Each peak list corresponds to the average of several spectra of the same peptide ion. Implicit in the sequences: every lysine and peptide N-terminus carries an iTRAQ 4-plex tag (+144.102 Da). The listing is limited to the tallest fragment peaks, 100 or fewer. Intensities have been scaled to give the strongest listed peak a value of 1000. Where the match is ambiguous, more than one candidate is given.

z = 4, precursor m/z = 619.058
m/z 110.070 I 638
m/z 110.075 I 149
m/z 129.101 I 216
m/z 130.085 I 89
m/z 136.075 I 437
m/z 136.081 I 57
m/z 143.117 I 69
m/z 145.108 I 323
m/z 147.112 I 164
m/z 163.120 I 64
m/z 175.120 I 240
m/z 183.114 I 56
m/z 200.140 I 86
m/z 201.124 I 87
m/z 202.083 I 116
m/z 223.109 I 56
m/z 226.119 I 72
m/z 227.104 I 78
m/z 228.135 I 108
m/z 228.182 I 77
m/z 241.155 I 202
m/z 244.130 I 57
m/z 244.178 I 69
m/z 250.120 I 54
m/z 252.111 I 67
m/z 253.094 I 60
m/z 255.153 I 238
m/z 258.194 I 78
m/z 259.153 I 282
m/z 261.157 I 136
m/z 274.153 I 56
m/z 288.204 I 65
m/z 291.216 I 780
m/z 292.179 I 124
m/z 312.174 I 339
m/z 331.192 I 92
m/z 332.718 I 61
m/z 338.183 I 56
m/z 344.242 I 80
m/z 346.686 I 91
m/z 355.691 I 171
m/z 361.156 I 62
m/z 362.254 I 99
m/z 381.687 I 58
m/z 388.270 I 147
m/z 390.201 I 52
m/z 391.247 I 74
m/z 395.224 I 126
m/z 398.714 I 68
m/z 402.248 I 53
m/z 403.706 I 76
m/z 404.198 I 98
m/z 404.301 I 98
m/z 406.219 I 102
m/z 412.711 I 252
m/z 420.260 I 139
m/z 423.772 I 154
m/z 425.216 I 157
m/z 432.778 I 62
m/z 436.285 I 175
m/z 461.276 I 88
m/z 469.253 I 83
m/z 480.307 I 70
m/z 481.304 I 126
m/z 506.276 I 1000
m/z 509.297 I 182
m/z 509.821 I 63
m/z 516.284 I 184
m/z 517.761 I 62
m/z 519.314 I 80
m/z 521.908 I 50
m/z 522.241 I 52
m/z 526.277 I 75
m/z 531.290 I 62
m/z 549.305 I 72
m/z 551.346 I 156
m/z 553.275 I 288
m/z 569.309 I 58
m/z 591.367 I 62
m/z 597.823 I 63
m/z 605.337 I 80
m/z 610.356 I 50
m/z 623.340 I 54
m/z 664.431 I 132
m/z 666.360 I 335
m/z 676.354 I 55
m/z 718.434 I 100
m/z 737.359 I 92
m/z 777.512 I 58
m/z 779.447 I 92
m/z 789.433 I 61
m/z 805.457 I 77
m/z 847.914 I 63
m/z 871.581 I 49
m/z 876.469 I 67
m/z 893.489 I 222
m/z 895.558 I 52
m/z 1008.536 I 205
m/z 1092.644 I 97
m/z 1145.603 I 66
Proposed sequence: NIHNSNLNYNHDNILQSYR, 99%
Theoretical neutral mass: 2472.2016 Da
Explained intensity: 39%
Cleavages seen: 14 of 18
Annotated peaks: 110.07 is imm H | 136.08 is imm Y | 145.11 is tag ion | 175.12 is y1 | 255.15 is b3(2+) | 259.15 is b1 | 312.17 is b4(2+) | 338.18 is y2 | 344.24 is a2 | 346.69 is b5-18(2+) | 355.69 is b5(2+) | 403.71 is b6-18(2+) | 404.20 is b6-17(2+) | 412.71 is b6(2+) | 425.22 is y3 | 469.25 is b7(2+) | 481.30 is a3 | 509.30 is b3 | 517.76 is b8-17(2+) | 526.28 is b8(2+) | 553.28 is y4 | 605.34 is b4-18 | 623.34 is b4 | 666.36 is y5 | 779.45 is y6 | 876.47 is y7-17 | 893.49 is y7

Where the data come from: The sample was sourced from Plasmodium falciparum. How were the ions fragmented? By HCD.